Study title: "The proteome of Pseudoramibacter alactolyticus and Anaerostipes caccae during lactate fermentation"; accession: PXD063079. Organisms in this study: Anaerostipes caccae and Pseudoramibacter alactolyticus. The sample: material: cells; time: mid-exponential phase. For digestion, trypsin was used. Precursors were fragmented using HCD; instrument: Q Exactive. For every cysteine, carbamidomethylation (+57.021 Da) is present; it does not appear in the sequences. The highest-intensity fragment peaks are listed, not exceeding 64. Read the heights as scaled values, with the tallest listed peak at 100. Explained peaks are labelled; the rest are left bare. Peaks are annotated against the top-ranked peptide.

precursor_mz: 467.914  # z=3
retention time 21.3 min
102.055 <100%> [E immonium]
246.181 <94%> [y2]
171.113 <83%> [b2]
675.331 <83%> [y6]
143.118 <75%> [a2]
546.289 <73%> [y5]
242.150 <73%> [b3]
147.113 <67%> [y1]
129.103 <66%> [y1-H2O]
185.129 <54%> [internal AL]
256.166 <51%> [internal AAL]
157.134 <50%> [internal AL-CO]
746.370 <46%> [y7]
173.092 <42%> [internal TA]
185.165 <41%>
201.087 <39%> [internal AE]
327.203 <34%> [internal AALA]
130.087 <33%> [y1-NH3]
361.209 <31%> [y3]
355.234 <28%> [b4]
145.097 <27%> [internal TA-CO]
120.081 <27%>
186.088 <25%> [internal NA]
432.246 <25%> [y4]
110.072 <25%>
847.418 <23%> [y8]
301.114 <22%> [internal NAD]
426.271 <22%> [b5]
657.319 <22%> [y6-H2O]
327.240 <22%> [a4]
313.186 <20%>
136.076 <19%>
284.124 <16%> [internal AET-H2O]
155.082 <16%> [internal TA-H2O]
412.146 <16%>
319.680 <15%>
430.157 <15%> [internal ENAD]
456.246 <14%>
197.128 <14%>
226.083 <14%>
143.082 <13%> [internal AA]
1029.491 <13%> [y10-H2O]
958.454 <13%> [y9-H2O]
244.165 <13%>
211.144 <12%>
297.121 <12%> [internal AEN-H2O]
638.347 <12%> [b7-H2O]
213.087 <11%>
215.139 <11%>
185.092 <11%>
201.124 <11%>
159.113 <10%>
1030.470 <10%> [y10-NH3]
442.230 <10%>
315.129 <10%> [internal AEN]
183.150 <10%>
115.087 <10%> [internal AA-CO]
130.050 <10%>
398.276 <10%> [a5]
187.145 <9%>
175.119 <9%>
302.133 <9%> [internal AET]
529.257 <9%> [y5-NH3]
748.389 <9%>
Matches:
#1 VAALAETAENADVK, 99%
PTMs: none
Formula: C59H100N16O23
Matched intensity: 81%
Cleavages seen: 12 of 13
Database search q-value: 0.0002
Protein's organism: Anaerostipes caccae